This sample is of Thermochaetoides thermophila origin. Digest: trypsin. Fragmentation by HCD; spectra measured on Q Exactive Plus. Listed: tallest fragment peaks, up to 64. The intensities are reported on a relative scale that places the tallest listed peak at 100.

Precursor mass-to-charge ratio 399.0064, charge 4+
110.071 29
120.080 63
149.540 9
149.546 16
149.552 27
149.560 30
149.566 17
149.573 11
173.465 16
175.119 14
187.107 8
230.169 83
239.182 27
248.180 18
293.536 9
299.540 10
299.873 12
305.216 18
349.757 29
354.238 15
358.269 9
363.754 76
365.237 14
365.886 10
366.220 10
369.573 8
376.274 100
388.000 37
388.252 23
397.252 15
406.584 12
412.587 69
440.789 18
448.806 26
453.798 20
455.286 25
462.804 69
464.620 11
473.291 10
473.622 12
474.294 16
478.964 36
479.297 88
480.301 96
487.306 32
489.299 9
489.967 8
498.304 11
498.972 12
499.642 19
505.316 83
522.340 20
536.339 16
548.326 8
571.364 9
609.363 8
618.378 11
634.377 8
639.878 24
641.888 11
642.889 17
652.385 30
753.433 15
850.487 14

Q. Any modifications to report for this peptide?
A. Yep: a TMT 6/10/11-plex tag on the N-terminus, a TMT 6/10/11-plex tag on K2 and a TMT 6/10/11-plex tag on K7.

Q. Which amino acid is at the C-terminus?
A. Lysine, i.e. K.

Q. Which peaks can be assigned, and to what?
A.
376.274 y1
505.316 y2
652.385 y3
753.433 y4
850.487 y5
406.584 b6³⁺
487.306 y2-H2O
634.377 y3-H2O
363.754 b2-NH3²⁺
462.804 b4-NH3²⁺
536.339 b5-NH3²⁺
120.080 F immonium
230.169 cleaved tag

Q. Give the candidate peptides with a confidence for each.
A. (tmt)-RK(tmt)PTFEK(tmt), probability 99%

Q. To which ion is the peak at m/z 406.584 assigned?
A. m/z 406.584 is labelled b6³⁺, which refers to the first 6 residues (RKPTFE), charge 3+.